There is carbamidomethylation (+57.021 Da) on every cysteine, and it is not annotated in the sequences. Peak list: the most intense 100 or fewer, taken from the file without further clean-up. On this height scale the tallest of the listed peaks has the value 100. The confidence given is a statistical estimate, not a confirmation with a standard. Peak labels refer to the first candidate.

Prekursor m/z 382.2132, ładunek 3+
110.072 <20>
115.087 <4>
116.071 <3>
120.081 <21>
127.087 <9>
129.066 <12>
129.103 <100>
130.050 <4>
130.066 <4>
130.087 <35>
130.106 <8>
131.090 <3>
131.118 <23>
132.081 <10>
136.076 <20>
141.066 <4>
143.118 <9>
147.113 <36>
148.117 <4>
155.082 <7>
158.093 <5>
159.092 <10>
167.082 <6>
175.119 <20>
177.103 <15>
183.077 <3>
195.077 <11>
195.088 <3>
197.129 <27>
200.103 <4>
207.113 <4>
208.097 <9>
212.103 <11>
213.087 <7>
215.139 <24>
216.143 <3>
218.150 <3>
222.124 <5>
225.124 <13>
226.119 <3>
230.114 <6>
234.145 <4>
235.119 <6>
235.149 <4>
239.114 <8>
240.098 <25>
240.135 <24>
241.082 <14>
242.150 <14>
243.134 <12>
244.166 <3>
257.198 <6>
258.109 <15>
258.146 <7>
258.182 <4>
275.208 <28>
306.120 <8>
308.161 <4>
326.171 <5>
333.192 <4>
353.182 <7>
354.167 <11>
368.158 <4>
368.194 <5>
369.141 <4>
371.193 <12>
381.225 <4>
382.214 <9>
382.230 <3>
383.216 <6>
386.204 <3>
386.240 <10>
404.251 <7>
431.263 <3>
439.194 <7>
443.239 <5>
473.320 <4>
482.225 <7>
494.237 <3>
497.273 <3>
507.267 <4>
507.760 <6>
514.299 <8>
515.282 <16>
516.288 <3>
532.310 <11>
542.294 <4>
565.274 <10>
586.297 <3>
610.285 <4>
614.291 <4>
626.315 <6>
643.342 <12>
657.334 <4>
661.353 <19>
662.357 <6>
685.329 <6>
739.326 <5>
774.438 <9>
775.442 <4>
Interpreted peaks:
129.103 → y1-H2O
130.087 → y1-NH3
131.090 → y1-NH3 isotope
147.113 → y1
148.117 → y1 isotope
225.124 → b2-NH3
242.150 → b2
257.198 → y2-H2O
258.146 → y4-NH3++
258.182 → y2-NH3
275.208 → y2
353.182 → b3-H2O
354.167 → b3-NH3
368.194 → internal QEK-H2O
371.193 → b3
382.214 → p+++
386.204 → internal QEK
386.240 → y3-H2O
404.251 → y3
443.239 → y7-H2O++
507.267 → y8-H2O++
507.760 → y8-NH3++
514.299 → y4-H2O
515.282 → y4-NH3
516.288 → y4-NH3 isotope
532.310 → y4
643.342 → y5-H2O
661.353 → y5
662.357 → y5 isotope
774.438 → y6
775.442 → y6 isotope
Assignment: LQELEQEKK, 0.99
Modifications: none | Elemental formula: C49H85N13O18 | Calculated monoisotopic mass: 1143.6136 Da | Explained intensity: 42% | Backbone bonds with an ion: 7 of 8 | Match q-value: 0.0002 | From protein: LIM domain only 7 (Lmo7, A0AAQ4VMW3) | Precursor neutral mass: 1143.618 Da | Order taken from the database: L1-Q2

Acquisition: Origin (species): Mus musculus. Sample conditions: strain: C57BL/6J; material: isolated lung alveolar type 2 cells; genotype: Sftpc I73T knock-in with Emc3 deletion in AT2 cells (I73T/CreERT;Emc3 flox/flox). The digestion used trypsin. Spectra were recorded on Q Exactive HF using HCD fragmentation.